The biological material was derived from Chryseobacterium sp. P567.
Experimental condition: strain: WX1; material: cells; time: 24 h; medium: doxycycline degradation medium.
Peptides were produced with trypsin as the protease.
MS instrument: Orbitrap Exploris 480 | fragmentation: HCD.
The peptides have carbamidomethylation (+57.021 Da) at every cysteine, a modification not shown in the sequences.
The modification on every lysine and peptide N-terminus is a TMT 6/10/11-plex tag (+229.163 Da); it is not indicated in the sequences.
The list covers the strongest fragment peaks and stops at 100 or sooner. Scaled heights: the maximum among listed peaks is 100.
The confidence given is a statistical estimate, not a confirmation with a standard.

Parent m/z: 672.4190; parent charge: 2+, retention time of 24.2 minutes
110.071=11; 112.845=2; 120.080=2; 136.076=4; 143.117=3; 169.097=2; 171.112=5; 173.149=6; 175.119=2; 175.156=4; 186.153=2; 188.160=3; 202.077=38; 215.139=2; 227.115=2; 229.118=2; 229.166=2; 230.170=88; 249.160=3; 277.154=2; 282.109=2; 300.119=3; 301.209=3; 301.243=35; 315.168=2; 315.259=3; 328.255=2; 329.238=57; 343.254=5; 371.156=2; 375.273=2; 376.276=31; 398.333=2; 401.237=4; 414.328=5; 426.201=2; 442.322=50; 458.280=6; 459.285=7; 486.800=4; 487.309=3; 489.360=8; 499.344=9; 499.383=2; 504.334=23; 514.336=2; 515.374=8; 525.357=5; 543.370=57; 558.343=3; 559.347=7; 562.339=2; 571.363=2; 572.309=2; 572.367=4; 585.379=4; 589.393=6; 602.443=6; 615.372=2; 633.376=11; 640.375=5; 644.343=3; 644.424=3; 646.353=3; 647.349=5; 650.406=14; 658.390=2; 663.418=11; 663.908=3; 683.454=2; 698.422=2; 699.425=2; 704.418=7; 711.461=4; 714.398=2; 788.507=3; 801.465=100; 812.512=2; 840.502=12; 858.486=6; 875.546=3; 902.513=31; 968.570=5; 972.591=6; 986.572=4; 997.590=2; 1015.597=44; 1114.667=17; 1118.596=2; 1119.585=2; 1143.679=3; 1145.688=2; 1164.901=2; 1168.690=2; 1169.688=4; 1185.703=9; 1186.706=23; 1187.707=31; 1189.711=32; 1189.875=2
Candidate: VLTPAEQK 99%
Mass error: +0.6 ppm
Share of listed intensity explained: 60%
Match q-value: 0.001
Order not shown by the fragments: none
Peak annotations:
376.276 y1
504.334 y2
633.376 y3
704.418 y4
801.465 y5
401.237 y5++
902.513 y6
1015.597 y7
329.238 b1
442.322 b2
543.370 b3
711.461 b5
840.502 b6
487.309 y2-NH3
615.372 y3-H2O
997.590 y7-H2O
525.357 b3-H2O
301.243 a1
414.328 a2
515.374 a3
812.512 a6
663.418 precursor-H2O++
663.908 precursor-NH3++
169.097 internal PA
215.139 internal LT
426.201 internal PAEQ
230.170 whole tag